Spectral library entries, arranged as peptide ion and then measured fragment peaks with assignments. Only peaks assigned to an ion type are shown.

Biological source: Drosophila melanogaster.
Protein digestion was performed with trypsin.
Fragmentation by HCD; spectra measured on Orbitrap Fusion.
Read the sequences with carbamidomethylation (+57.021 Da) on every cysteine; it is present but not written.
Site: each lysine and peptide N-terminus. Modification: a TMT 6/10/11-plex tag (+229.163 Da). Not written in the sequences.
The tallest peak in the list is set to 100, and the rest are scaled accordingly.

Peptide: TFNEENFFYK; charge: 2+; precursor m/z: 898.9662
120.081 23 [immonium F], 136.075 13 [immonium Y], 216.098 6 [internal NE-CO], 226.082 4 [internal NE-H2O]
230.170 100 [intact tag], 244.093 5 [internal NE], 303.222 12 [a1], 331.217 20 [b1]
376.275 34 [y1], 450.292 5 [a2], 478.286 13 [b2], 539.339 21 [y2]
592.329 16 [b3], 686.407 14 [y3], 693.377 10 [a4], 721.371 15 [b4]
822.418 6 [a5], 833.474 8 [y4], 850.414 17 [b5], 890.451 8 [precursor-NH3++]
936.460 7 [a6], 947.429 5 [b6-NH3], 947.519 10 [y5], 964.457 26 [b6]
1076.558 6 [y6], 1083.529 11 [a7], 1111.524 17 [b7], 1205.604 5 [y7]
1230.597 7 [a8], 1258.598 11 [b8], 1319.643 4 [y8], 1421.668 4 [b9]
1466.713 5 [y9]
Assignment confidence: confident

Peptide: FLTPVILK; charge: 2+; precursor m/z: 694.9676
120.081 20 [immonium F], 197.128 15 [internal PV], 230.170 100 [intact tag], 349.244 20 [a1]
376.275 47 [y1], 377.238 51 [b1], 462.326 15 [a2], 489.360 22 [y2]
490.323 39 [b2], 584.436 6 [y3-H2O], 591.370 42 [b3], 602.444 20 [y3]
787.494 21 [b5], 798.564 64 [y5], 899.613 23 [y6], 900.579 9 [b6]
1012.697 9 [y7]
Assignment confidence: confident